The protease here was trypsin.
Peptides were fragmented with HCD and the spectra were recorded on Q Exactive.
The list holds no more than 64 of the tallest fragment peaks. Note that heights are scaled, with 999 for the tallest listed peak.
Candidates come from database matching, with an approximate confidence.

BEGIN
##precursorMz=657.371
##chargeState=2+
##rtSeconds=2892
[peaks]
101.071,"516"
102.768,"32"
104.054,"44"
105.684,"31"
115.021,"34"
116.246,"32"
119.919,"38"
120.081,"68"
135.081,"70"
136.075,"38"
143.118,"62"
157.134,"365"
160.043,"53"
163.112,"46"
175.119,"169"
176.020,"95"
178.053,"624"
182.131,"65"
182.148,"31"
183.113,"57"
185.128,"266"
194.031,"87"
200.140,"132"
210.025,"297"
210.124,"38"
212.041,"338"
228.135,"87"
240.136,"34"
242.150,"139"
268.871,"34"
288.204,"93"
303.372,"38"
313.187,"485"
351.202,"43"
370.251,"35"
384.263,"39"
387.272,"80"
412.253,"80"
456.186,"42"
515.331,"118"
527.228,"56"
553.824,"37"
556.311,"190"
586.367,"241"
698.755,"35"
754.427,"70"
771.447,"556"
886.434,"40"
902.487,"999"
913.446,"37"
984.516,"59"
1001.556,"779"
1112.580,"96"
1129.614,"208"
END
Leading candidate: ALQVMNAAQVLR
Estimated confidence: 0.99
Modifications: none
Elemental formula: C56H100N18O16S
Monoisotopic mass: 1312.7285 Da
Explained intensity: 66%
Bond coverage: 9 of 11
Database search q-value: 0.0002
Neutral mass: 1312.727 Da
Assigned peaks:
y_8	902.49
y_9	1001.56
y_7	771.45
imm Q	101.07
b_3	313.19
a_2	157.13
b_2	185.13
y_5	586.37
y_10	1129.61
y_1	175.12
internal-LQ	242.15
internal-QV-CO	200.14
y_4	515.33
y_10-NH3	1112.58
y_2	288.20
internal-QV	228.14
y_3	387.27
b_4	412.25
y_7-NH3	754.43
imm M	104.05
a_4	384.26